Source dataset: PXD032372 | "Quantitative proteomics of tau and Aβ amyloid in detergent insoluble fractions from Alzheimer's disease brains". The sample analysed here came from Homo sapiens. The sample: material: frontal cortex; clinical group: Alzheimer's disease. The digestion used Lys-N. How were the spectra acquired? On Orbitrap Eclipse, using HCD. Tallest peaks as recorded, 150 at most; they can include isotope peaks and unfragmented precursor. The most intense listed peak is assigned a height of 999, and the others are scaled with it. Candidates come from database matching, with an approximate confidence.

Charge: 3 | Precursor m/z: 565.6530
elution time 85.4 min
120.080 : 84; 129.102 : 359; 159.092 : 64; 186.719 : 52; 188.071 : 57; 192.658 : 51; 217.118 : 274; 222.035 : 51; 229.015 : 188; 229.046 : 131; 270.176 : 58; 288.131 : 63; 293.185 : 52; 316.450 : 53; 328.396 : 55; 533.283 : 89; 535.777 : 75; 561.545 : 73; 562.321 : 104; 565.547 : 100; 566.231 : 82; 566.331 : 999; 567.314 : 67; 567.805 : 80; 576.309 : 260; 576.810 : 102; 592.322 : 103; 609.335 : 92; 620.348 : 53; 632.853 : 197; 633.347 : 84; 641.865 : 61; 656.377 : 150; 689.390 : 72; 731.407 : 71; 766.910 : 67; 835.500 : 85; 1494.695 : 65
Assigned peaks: 159.09 is imm(W), 217.12 is y2, 567.31 is b10-H2O^2, 567.81 is b10-NH3^2, 576.31 is b10^2, 576.81 is b10^2 iso1, 632.85 is b11^2, 656.38 is b5, 689.39 is b12^2, 731.41 is b13-NH3^2
Sequence: KWEVLIGSTHILTPT (high, 90%)
PTMs: none
Theoretical neutral mass: 1693.9403 Da
Error: -1.8 ppm
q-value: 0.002
From protein: Isoform 2 of Syntaxin-binding protein 1 (STXBP1, P61764-2)
Residues: 562-576
Observed mass: 1693.937 Da